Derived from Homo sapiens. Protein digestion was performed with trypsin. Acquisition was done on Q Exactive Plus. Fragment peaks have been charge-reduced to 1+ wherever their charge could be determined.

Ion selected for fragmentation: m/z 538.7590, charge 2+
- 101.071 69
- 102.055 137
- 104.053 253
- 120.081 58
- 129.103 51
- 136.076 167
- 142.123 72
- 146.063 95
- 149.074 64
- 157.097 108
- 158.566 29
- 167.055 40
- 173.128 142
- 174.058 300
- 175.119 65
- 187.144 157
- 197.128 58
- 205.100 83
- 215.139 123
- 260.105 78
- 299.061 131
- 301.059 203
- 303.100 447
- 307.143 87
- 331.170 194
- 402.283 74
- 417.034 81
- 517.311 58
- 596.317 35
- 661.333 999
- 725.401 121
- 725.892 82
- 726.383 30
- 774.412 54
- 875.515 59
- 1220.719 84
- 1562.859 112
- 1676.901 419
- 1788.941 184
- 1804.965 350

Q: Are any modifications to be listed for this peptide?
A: Yes. To be listed: acetylation on the N-terminus and carbamidomethylation on C8.

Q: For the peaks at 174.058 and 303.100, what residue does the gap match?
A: The two peaks differ by 129.042; this matches glutamate (E), residue mass 129.043.

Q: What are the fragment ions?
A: y2 +C(cam)K (307.143), y6 (661.333), y6^2+ (331.170), y7 +I (774.412), b1 +(ac)-M (174.058), b2 +E (303.100), y1-H2O (129.103), a1 (146.063), Imm-E (102.055), Imm-M (104.053)

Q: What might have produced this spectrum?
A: (ac)-MEIPGSLC(cam)K
Confidence: 0.99

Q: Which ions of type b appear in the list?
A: b1 and b2.

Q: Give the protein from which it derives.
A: Bifunctional 3'-phosphoadenosine 5'-phosphosulfate synthase 1 (PAPSS1, O43252), residues 1 to 9.

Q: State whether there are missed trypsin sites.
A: Count: 0.

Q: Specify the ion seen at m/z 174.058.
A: At m/z 174.058: b1, corresponding to the first residue (M), charge 1+.